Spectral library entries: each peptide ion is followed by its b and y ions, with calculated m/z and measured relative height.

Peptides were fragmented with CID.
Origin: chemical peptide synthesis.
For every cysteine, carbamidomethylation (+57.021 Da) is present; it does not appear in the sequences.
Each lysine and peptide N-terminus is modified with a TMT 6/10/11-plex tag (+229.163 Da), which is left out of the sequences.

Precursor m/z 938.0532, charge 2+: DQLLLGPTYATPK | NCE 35
- Mz:345.197 abundance:10 ann:b1
- Mz:376.276 abundance:16 ann:y1
- Mz:455.266 abundance:1 ann:y6(2+)
- Mz:473.328 abundance:98 ann:y2
- Mz:574.376 abundance:15 ann:y3
- Mz:586.340 abundance:32 ann:b3
- Mz:645.413 abundance:13 ann:y4
- Mz:699.424 abundance:73 ann:b4
- Mz:808.477 abundance:9 ann:y5
- Mz:812.508 abundance:100 ann:b5
- Mz:869.529 abundance:54 ann:b6
- Mz:909.524 abundance:7 ann:y6
- Mz:966.582 abundance:1 ann:b7
- Mz:1006.577 abundance:45 ann:y7
- Mz:1063.599 abundance:92 ann:y8
- Mz:1067.630 abundance:6 ann:b8
- Mz:1176.683 abundance:38 ann:y9
- Mz:1230.693 abundance:11 ann:b9
- Mz:1289.767 abundance:19 ann:y10
- Mz:1301.730 abundance:20 ann:b10
- Mz:1402.851 abundance:45 ann:y11
- Mz:1499.831 abundance:4 ann:b12
- Mz:1530.909 abundance:7 ann:y12

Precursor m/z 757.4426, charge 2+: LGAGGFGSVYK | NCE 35
- Mz:343.254 abundance:41 ann:b1
- Mz:376.276 abundance:44 ann:y1
- Mz:400.276 abundance:42 ann:b2
- Mz:471.313 abundance:39 ann:b3
- Mz:528.334 abundance:25 ann:b4
- Mz:539.339 abundance:86 ann:y2
- Mz:557.808 abundance:5 ann:y9(2+)
- Mz:585.356 abundance:31 ann:b5
- Mz:586.319 abundance:8 ann:y10(2+)
- Mz:638.407 abundance:26 ann:y3
- Mz:725.440 abundance:25 ann:y4
- Mz:732.424 abundance:37 ann:b6
- Mz:782.461 abundance:59 ann:y5
- Mz:789.446 abundance:21 ann:b7
- Mz:876.478 abundance:38 ann:b8
- Mz:929.529 abundance:28 ann:y6
- Mz:975.546 abundance:43 ann:b9
- Mz:986.551 abundance:28 ann:y7
- Mz:1043.572 abundance:73 ann:y8
- Mz:1114.609 abundance:27 ann:y9
- Mz:1138.609 abundance:34 ann:b10
- Mz:1171.631 abundance:100 ann:y10

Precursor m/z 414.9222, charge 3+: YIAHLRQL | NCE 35
- Mz:132.102 abundance:1 ann:y1
- Mz:260.160 abundance:1 ann:y2
- Mz:333.706 abundance:69 ann:y5(2+)
- Mz:357.710 abundance:65 ann:b4(2+)
- Mz:369.224 abundance:6 ann:y6(2+)
- Mz:393.234 abundance:10 ann:b1
- Mz:416.262 abundance:2 ann:y3
- Mz:492.303 abundance:21 ann:b6(2+)
- Mz:506.318 abundance:32 ann:b2
- Mz:529.346 abundance:98 ann:y4
- Mz:556.332 abundance:18 ann:b7(2+)
- Mz:577.355 abundance:100 ann:b3
- Mz:666.405 abundance:20 ann:y5
- Mz:714.414 abundance:5 ann:b4
- Mz:737.442 abundance:3 ann:y6

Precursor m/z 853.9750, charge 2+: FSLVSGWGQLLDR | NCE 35
- Mz:290.146 abundance:3 ann:y2
- Mz:377.239 abundance:31 ann:b1
- Mz:403.230 abundance:3 ann:y3
- Mz:464.271 abundance:41 ann:b2
- Mz:516.314 abundance:9 ann:y4
- Mz:577.355 abundance:69 ann:b3
- Mz:644.373 abundance:5 ann:y5
- Mz:676.423 abundance:77 ann:b4
- Mz:701.394 abundance:28 ann:y6
- Mz:763.455 abundance:36 ann:b5
- Mz:820.477 abundance:31 ann:b6
- Mz:887.473 abundance:14 ann:y7
- Mz:944.495 abundance:40 ann:y8
- Mz:1006.556 abundance:24 ann:b7
- Mz:1031.527 abundance:100 ann:y9
- Mz:1063.577 abundance:11 ann:b8
- Mz:1130.595 abundance:58 ann:y10
- Mz:1191.636 abundance:26 ann:b9
- Mz:1243.679 abundance:23 ann:y11
- Mz:1304.720 abundance:16 ann:b10
- Mz:1330.711 abundance:58 ann:y12
- Mz:1417.804 abundance:9 ann:b11
- Mz:1532.831 abundance:79 ann:b12

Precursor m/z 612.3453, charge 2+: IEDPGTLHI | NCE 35
- Mz:269.161 abundance:10 ann:y2
- Mz:382.245 abundance:2 ann:y3
- Mz:472.297 abundance:2 ann:b2
- Mz:546.798 abundance:24 ann:b8(2+)
- Mz:587.324 abundance:100 ann:b3
- Mz:637.367 abundance:72 ann:y6
- Mz:842.446 abundance:5 ann:b6
- Mz:955.530 abundance:22 ann:b7

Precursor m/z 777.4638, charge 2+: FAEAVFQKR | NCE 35
- Mz:377.239 abundance:11 ann:b1
- Mz:404.256 abundance:1 ann:y4(2+)
- Mz:448.276 abundance:10 ann:b2
- Mz:489.308 abundance:21 ann:y6(2+)
- Mz:532.377 abundance:4 ann:y2
- Mz:577.318 abundance:23 ann:b3
- Mz:589.348 abundance:5 ann:y8(2+)
- Mz:648.355 abundance:16 ann:b4
- Mz:660.435 abundance:7 ann:y3
- Mz:690.408 abundance:26 ann:b8(2+)
- Mz:747.424 abundance:100 ann:b5
- Mz:807.504 abundance:8 ann:y4
- Mz:894.492 abundance:7 ann:b6
- Mz:906.572 abundance:8 ann:y5
- Mz:977.609 abundance:23 ann:y6
- Mz:1022.551 abundance:8 ann:b7
- Mz:1106.652 abundance:9 ann:y7
- Mz:1177.689 abundance:16 ann:y8
- Mz:1379.809 abundance:13 ann:b8

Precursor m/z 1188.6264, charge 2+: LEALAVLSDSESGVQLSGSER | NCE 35
- Mz:343.254 abundance:4 ann:b1
- Mz:391.194 abundance:1 ann:y3
- Mz:448.215 abundance:4 ann:y4
- Mz:472.297 abundance:33 ann:b2
- Mz:535.247 abundance:12 ann:y5
- Mz:543.334 abundance:39 ann:b3
- Mz:574.781 abundance:1 ann:y11(2+)
- Mz:648.331 abundance:10 ann:y6
- Mz:656.418 abundance:59 ann:b4
- Mz:727.455 abundance:85 ann:b5
- Mz:776.390 abundance:17 ann:y7
- Mz:825.402 abundance:6 ann:y16(2+)
- Mz:826.524 abundance:86 ann:b6
- Mz:875.458 abundance:4 ann:y8
- Mz:917.463 abundance:2 ann:y18(2+)
- Mz:932.480 abundance:17 ann:y9
- Mz:939.608 abundance:48 ann:b7
- Mz:1017.503 abundance:2 ann:y20(2+)
- Mz:1019.512 abundance:37 ann:y10
- Mz:1026.640 abundance:12 ann:b8
- Mz:1141.667 abundance:68 ann:b9
- Mz:1148.554 abundance:12 ann:y11
- Mz:1228.699 abundance:5 ann:b10
- Mz:1235.586 abundance:100 ann:y12
- Mz:1350.613 abundance:26 ann:y13
- Mz:1357.741 abundance:17 ann:b11
- Mz:1437.645 abundance:75 ann:y14
- Mz:1444.773 abundance:9 ann:b12
- Mz:1501.795 abundance:6 ann:b13
- Mz:1550.729 abundance:87 ann:y15
- Mz:1600.863 abundance:19 ann:b14
- Mz:1649.798 abundance:38 ann:y16
- Mz:1720.835 abundance:39 ann:y17
- Mz:1728.922 abundance:8 ann:b15
- Mz:1833.919 abundance:15 ann:y18
- Mz:1842.006 abundance:11 ann:b16
- Mz:1904.956 abundance:17 ann:y19
- Mz:1929.038 abundance:5 ann:b17

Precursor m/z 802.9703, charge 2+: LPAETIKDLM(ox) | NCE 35
- Mz:343.254 abundance:40 ann:b1
- Mz:483.281 abundance:1 ann:y6(2+)
- Mz:511.344 abundance:2 ann:b3
- Mz:606.392 abundance:10 ann:b7(2+)
- Mz:631.847 abundance:10 ann:y9(2+)
- Mz:640.387 abundance:8 ann:b4
- Mz:663.905 abundance:100 ann:b8(2+)
- Mz:720.447 abundance:31 ann:b9(2+)
- Mz:741.434 abundance:3 ann:b5
- Mz:751.422 abundance:5 ann:y4
- Mz:854.518 abundance:4 ann:b6
- Mz:864.506 abundance:2 ann:y5
- Mz:965.554 abundance:6 ann:y6
- Mz:1094.596 abundance:2 ann:y7
- Mz:1165.634 abundance:1 ann:y8
- Mz:1262.686 abundance:55 ann:y9

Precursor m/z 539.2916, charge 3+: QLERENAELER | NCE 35
- Mz:175.119 abundance:17 ann:y1
- Mz:304.162 abundance:3 ann:y2
- Mz:358.229 abundance:8 ann:b1
- Mz:378.732 abundance:9 ann:b4(2+)
- Mz:417.246 abundance:24 ann:y3
- Mz:443.253 abundance:10 ann:b5(2+)
- Mz:471.313 abundance:16 ann:b2
- Mz:500.275 abundance:21 ann:b6(2+)
- Mz:508.760 abundance:32 ann:y8(2+)
- Mz:546.288 abundance:8 ann:y4
- Mz:573.281 abundance:3 ann:y9(2+)
- Mz:600.355 abundance:100 ann:b3
- Mz:617.325 abundance:13 ann:y5
- Mz:629.823 abundance:8 ann:y10(2+)
- Mz:656.857 abundance:22 ann:b9(2+)
- Mz:721.378 abundance:67 ann:b10(2+)
- Mz:731.368 abundance:42 ann:y6
- Mz:860.411 abundance:7 ann:y7
- Mz:1199.622 abundance:1 ann:b8

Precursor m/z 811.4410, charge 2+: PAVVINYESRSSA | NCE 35
- Mz:264.119 abundance:1 ann:y3
- Mz:327.223 abundance:2 ann:b1
- Mz:398.260 abundance:29 ann:b2
- Mz:400.183 abundance:3 ann:y7(2+)
- Mz:420.220 abundance:2 ann:y4
- Mz:457.204 abundance:1 ann:y8(2+)
- Mz:497.328 abundance:43 ann:b3
- Mz:507.252 abundance:46 ann:y5
- Mz:563.280 abundance:4 ann:y10(2+)
- Mz:596.397 abundance:48 ann:b4
- Mz:612.815 abundance:5 ann:y11(2+)
- Mz:636.295 abundance:13 ann:y6
- Mz:648.333 abundance:3 ann:y12(2+)
- Mz:679.885 abundance:34 ann:b10(2+)
- Mz:709.481 abundance:48 ann:b5
- Mz:723.401 abundance:38 ann:b11(2+)
- Mz:766.917 abundance:100 ann:b12(2+)
- Mz:799.358 abundance:21 ann:y7
- Mz:823.524 abundance:18 ann:b6
- Mz:913.401 abundance:24 ann:y8
- Mz:986.587 abundance:16 ann:b7
- Mz:1026.485 abundance:36 ann:y9
- Mz:1115.630 abundance:45 ann:b8
- Mz:1125.553 abundance:49 ann:y10
- Mz:1202.662 abundance:5 ann:b9
- Mz:1224.622 abundance:17 ann:y11
- Mz:1295.659 abundance:9 ann:y12
- Mz:1445.795 abundance:1 ann:b11

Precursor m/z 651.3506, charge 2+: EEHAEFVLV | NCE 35
- Mz:413.201 abundance:5 ann:b5(2+)
- Mz:486.735 abundance:49 ann:b6(2+)
- Mz:536.269 abundance:100 ann:b7(2+)
- Mz:592.811 abundance:56 ann:b8(2+)
- Mz:625.314 abundance:1 ann:b3
- Mz:696.351 abundance:1 ann:b4
- Mz:825.394 abundance:3 ann:b5
- Mz:972.462 abundance:2 ann:b6
- Mz:1071.531 abundance:3 ann:b7

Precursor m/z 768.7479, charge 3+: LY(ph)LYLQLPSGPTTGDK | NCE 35
- Mz:343.254 abundance:11 ann:b1
- Mz:376.276 abundance:19 ann:y1
- Mz:424.240 abundance:11 ann:y6(2+)
- Mz:452.750 abundance:7 ann:y7(2+)
- Mz:491.303 abundance:5 ann:y2
- Mz:544.793 abundance:100 ann:y9(2+)
- Mz:548.324 abundance:24 ann:y3
- Mz:586.284 abundance:2 ann:b2
- Mz:601.335 abundance:39 ann:y10(2+)
- Mz:649.372 abundance:9 ann:y4
- Mz:665.364 abundance:10 ann:y11(2+)
- Mz:699.368 abundance:4 ann:b3
- Mz:721.906 abundance:5 ann:y12(2+)
- Mz:750.419 abundance:14 ann:y5
- Mz:803.438 abundance:1 ann:y13(2+)
- Mz:847.472 abundance:26 ann:y6
- Mz:862.431 abundance:24 ann:b4
- Mz:904.494 abundance:9 ann:y7
- Mz:975.515 abundance:11 ann:b5
- Mz:991.526 abundance:4 ann:y8
- Mz:1088.578 abundance:54 ann:y9
- Mz:1103.574 abundance:21 ann:b6
- Mz:1201.663 abundance:2 ann:y10
- Mz:1216.658 abundance:62 ann:b7
- Mz:1400.743 abundance:2 ann:b9
- Mz:1457.764 abundance:3 ann:b10

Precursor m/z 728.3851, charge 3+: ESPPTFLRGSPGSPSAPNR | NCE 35
- Mz:359.213 abundance:21 ann:b1
- Mz:386.215 abundance:9 ann:y3
- Mz:441.725 abundance:6 ann:y9(2+)
- Mz:446.245 abundance:24 ann:b2
- Mz:457.252 abundance:6 ann:y4
- Mz:513.752 abundance:3 ann:y11(2+)
- Mz:544.284 abundance:12 ann:y5
- Mz:579.329 abundance:41 ann:b8(2+)
- Mz:607.840 abundance:9 ann:b9(2+)
- Mz:641.337 abundance:24 ann:y6
- Mz:648.344 abundance:3 ann:y13(2+)
- Mz:651.356 abundance:21 ann:b10(2+)
- Mz:699.883 abundance:6 ann:b11(2+)
- Mz:741.398 abundance:12 ann:b5
- Mz:772.402 abundance:18 ann:y15(2+)
- Mz:785.390 abundance:6 ann:y8
- Mz:820.929 abundance:6 ann:y16(2+)
- Mz:863.952 abundance:32 ann:b15(2+)
- Mz:869.455 abundance:71 ann:y17(2+)
- Mz:882.443 abundance:35 ann:y9
- Mz:888.466 abundance:18 ann:b6
- Mz:899.470 abundance:50 ann:b16(2+)
- Mz:912.971 abundance:100 ann:y18(2+)
- Mz:969.475 abundance:12 ann:y10
- Mz:1001.551 abundance:9 ann:b7
- Mz:1005.018 abundance:32 ann:b18(2+)
- Mz:1026.496 abundance:41 ann:y11